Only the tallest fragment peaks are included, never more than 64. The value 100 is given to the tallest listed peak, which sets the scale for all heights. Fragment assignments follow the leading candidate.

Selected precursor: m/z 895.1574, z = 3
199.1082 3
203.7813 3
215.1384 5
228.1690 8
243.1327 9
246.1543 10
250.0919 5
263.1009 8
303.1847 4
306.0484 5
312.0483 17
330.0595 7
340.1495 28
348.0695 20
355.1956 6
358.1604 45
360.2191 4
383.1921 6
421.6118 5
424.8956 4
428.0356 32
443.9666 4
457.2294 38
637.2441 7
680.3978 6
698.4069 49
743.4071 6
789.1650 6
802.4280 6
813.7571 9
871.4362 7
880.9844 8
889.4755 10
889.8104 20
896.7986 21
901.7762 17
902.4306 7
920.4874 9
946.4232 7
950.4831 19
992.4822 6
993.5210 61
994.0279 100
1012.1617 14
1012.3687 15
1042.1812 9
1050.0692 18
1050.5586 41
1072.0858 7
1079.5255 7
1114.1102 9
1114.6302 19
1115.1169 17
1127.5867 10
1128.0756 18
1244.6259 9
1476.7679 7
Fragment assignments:
360.22 y(3)
802.43 y(14)++
993.52 y(18)++
1050.07 y(19)++
1114.11 y(20)++
358.16 b(3)
457.23 b(4)
698.41 b(6)
228.17 y(2)-H2O
340.15 b(3)-H2O
680.40 b(6)-H2O
880.98 b(16)-H2O++
889.48 precursor-NH3+++
383.19 int. PEGV
889.81 precursor-NH3+++ iso1
994.03 y(18)++ iso1
Interpretation: (+27.99)-ISEVKLPEGVKPAMDRDFVIANVK (40%)

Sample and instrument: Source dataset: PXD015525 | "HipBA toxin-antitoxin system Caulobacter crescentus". Derived from Caulobacter vibrioides NA1000. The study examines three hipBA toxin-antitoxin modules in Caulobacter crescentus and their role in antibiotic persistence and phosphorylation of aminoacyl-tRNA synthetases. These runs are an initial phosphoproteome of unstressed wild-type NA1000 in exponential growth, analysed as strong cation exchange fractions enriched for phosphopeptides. Sample details: strain: NA1000; material: cells; genotype: wild type; time: exponential phase; medium: PYE; extract: SCX fraction, IMAC phosphopeptide enrichment. For digestion, trypsin was used. Precursors were fragmented using HCD; instrument: Q Exactive.